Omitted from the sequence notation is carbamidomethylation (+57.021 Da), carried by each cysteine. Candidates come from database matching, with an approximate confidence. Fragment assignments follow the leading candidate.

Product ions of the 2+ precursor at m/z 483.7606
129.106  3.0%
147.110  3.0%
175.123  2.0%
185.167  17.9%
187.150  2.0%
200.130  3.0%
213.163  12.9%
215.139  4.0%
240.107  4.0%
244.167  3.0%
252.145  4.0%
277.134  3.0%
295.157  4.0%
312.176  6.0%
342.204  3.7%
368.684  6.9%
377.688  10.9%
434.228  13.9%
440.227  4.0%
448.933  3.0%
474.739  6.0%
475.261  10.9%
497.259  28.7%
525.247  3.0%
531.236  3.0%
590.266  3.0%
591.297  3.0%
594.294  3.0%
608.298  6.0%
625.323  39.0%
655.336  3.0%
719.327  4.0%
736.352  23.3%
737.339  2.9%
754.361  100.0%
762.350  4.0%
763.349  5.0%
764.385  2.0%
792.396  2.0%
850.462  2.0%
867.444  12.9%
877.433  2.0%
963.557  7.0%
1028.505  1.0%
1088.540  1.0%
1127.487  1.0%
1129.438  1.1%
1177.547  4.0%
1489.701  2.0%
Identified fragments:
m/z 175.123: y1+ +R
m/z 312.176: y2+ +H
m/z 440.227: y3+ +Q
m/z 497.259: y4+ +G
m/z 625.323: y5+ +Q
m/z 754.361: y6+ +E
m/z 377.688: y6++
m/z 867.444: y7+ +L
m/z 434.228: y7++
m/z 213.163: b2+ +VL
m/z 342.204: b3+ +E
m/z 655.336: b6+ +QGQ
m/z 792.396: b7+ +H
m/z 295.157: y2-NH3+
m/z 608.298: y5-NH3+
m/z 736.352: y6-H2O+
m/z 737.339: y6-NH3+
m/z 368.684: y6-H2O++
m/z 185.167: a2+
m/z 474.739: precursor-H2O++
m/z 475.261: precursor-NH3++
Putative peptide: VLEQGQHR 0.99
Mods: none | Elemental formula: C40H67N15O13 | Calculated mass: 965.5043 Da | Intensity explained: 79% | Bonds covered: 7 of 7 | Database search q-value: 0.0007

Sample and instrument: Protease used: trypsin.